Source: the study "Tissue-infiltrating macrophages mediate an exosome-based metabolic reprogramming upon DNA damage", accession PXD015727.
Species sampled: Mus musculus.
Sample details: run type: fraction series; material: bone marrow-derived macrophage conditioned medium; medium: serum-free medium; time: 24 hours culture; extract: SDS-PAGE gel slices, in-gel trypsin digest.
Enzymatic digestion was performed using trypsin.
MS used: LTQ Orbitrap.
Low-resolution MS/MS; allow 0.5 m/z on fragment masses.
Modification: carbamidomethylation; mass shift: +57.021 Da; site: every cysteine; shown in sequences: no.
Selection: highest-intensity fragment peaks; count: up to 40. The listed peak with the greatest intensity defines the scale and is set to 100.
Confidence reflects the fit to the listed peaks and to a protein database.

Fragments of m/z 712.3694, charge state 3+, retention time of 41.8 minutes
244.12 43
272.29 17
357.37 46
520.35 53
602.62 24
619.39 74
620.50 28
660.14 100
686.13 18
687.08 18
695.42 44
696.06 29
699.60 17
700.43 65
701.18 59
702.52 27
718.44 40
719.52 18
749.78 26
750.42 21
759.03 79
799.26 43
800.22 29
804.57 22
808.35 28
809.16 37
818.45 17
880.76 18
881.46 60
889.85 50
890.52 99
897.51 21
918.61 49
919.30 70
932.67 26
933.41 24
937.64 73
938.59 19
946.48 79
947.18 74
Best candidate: WISKDTLDEDDVVVYIPK (high, 99%)
Mass error: +1.4 ppm; Backbone bonds with an ion: 8 of 17; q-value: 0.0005; From protein: Plasminogen activator inhibitor 2, macrophage (Serpinb2, P12388); Protein positions: 294-311; Taxon: Mus musculus; Measured neutral mass: 2134.086 Da
Identified fragments:
660.14: b(11)++
759.03: b(13)++
946.48: b(16)++
619.39: y(5)
937.64: b(16)-H2O++
700.43: y(6)-H2O or b(12)-H2O++
520.35: y(4)
889.85: b(15)++
918.61: y(16)++
357.37: y(3)
244.12: y(2)
718.44: y(6)
808.35: b(14)++
620.50: y(5) 13C
932.67: y(8)
749.78: b(13)-H2O++
602.62: b(10)++
719.52: y(6) 13C